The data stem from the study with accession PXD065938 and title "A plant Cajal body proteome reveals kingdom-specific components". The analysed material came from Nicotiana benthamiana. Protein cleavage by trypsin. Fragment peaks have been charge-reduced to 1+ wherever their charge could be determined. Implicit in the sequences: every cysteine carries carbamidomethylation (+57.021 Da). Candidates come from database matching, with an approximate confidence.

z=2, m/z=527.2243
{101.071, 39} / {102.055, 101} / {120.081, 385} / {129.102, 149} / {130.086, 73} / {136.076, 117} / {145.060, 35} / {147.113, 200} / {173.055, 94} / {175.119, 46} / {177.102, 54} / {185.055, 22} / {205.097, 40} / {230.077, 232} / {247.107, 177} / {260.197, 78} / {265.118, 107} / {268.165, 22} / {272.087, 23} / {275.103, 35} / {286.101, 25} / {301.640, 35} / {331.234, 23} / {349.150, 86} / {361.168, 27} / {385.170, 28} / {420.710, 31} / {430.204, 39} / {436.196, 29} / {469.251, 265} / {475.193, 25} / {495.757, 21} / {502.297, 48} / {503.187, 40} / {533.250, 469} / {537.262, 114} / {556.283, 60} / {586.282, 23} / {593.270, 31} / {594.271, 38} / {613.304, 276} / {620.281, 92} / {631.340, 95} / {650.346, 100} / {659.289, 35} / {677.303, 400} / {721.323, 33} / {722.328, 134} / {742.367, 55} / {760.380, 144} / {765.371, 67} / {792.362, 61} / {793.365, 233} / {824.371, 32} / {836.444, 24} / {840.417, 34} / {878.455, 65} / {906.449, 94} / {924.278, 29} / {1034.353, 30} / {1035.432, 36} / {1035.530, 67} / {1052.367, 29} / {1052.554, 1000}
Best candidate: DGGFGSPGGM[+15.9949]R (confidence 0.99)
Modified residues: oxidation on M10
Molecular formula: C42H64N14O16S
Monoisotopic mass: 1052.4345 Da
Backbone bonds with an ion: 7 of 10
Order not shown by the fragments: D1-G2, G8-M10
Peak identities: imm. F 120.081; a2 145.060; b2 173.055; y1 175.119; b3 230.077; y6-H2O(2+) 301.640; int(GFGS) 349.150; y3-H2O 361.168; y4 436.196; y5-CH4SO 469.251; b6-H2O 503.187; y5 533.250; y6-CH4SO 556.283; y7-CH4SO 613.304; y6 620.281; y7-H2O 659.289; y7 677.303; y8 824.371